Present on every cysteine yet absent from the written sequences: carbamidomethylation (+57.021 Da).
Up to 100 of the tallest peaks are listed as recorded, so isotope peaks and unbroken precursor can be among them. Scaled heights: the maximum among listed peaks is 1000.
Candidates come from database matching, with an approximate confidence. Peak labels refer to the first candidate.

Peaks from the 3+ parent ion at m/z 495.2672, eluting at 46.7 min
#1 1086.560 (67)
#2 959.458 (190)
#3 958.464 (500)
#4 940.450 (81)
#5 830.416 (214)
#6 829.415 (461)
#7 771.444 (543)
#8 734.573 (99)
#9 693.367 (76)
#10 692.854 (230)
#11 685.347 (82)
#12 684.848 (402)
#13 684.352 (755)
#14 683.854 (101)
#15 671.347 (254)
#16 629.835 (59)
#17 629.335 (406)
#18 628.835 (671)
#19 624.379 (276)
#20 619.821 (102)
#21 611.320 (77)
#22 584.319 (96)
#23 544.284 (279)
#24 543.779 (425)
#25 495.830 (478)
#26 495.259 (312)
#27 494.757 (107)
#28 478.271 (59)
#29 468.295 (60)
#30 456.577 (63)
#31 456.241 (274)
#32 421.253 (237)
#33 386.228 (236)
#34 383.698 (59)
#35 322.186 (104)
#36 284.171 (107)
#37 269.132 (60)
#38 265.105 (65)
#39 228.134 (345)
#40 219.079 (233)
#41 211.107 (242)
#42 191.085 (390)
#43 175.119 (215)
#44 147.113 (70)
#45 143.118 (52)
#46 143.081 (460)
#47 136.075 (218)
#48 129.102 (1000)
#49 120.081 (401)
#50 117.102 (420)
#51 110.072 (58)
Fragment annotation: 175.119 y1 +R | 322.186 y2 +F | 421.253 y3 +V | 584.319 y4 +Y | 671.347 y5 +S | 829.415 y7 +GT | 958.464 y8 +E | 1086.560 y9 +K | 543.779 y9(2+) | 628.835 y11(2+) +GL | 692.854 y12(2+) +Q | 228.134 b2 +VQ | 940.450 y8-18 | 619.821 y11-18(2+) | 683.854 y12-18(2+) | 684.352 y12-17(2+) | 211.107 b2-17 | 120.081 imm. F | 136.075 imm. Y | 544.284 y9(2+) isotope | 629.335 y11(2+) isotope | 629.835 y11(2+) 2nd isotope | 684.848 y12-17(2+) isotope | 685.347 y12-17(2+) 2nd isotope | 830.416 y7 isotope | 959.458 y8 isotope
Top candidate: VQGLKEGTSYVFR (0.99)
PTMs: none; Theoretical neutral mass: 1482.7831 Da; Error: -2.2 ppm; Share of listed intensity explained: 56%; Bond coverage: 10 of 12; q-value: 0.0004; From protein: Myomesin-1 (Myom1, Q62234); Protein positions: 1084-1096; Order not shown by the fragments: G3-L4, G7-T8

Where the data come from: The material is from Mus musculus. Experimental condition: extract: anion exchange (Resource Q) protein complex fraction, SDS-PAGE lane in-gel digest. The proteins underwent trypsin digestion. Instrument = Q Exactive; fragmentation = HCD.